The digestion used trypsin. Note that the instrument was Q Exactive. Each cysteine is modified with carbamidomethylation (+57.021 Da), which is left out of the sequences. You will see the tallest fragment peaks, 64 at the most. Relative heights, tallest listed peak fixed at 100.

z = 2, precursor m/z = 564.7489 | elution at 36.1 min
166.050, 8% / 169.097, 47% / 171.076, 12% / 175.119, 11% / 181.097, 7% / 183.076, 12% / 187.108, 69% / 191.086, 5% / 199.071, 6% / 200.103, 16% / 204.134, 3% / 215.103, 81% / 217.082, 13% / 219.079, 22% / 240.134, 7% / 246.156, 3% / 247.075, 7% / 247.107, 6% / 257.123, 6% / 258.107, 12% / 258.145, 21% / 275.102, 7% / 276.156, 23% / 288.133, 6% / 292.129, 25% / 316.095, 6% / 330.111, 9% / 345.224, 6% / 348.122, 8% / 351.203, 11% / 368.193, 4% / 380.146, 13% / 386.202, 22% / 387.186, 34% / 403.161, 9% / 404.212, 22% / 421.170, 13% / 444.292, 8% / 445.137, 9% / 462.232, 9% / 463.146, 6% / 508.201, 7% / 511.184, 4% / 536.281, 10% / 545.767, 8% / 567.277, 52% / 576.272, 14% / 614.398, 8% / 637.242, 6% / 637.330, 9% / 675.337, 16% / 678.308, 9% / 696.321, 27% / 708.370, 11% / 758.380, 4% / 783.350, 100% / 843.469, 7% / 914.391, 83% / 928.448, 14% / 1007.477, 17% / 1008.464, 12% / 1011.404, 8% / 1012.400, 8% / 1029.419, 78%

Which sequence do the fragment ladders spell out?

The neutral mass calculated from the precursor m/z 564.7489 and charge 2+ is 1127.483 Da.

y series | from C-terminus | start H2O + H+ (19.018):
y2 276.156: +257.138 = perhaps E + K, or R + T (order unknown)
y3 404.212: +128.056 = Q
y4 567.277: +163.065 = Y
y5 696.321: +129.044 = E
y6 783.350: +87.029 = S
y7 914.391: +131.041 = M
y8 1029.419: +115.028 = D
Mass difference, last y ion to MH+: 99.07 = V

What the steps support is VDMSEYQ[gap 257.138]; they leave the rest open.

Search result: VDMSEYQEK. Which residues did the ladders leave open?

257.138: EK, 257.138 by calculation
Its calculated mass is 1127.480 Da, and the precursor gives 1127.483.

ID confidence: high, 99%
Interpreted peaks: y6 at 783.350, y7 at 914.391, b2 at 215.103, y8 at 1029.419, a2 at 187.108, y4 at 567.277, y3-17 at 387.186, y5 at 696.321, YQ internal at 292.129, y2 at 276.156, MS internal at 219.079, y3 at 404.212, y3-18 at 386.202, y2-18 at 258.145, EYQ internal at 421.170, SEY internal at 380.146, SE internal at 217.082, QE internal at 258.107, EYQ-18 internal at 403.161, y5-18 at 678.308, MSE-18 internal at 330.111, MSE internal at 348.122, y8-17 at 1012.400, y8-18 at 1011.404, DM internal at 247.075, SEYQ internal at 508.201, DMSE internal at 463.146, SE-18 internal at 199.071, MS-28 internal at 191.086, MSEY internal at 511.184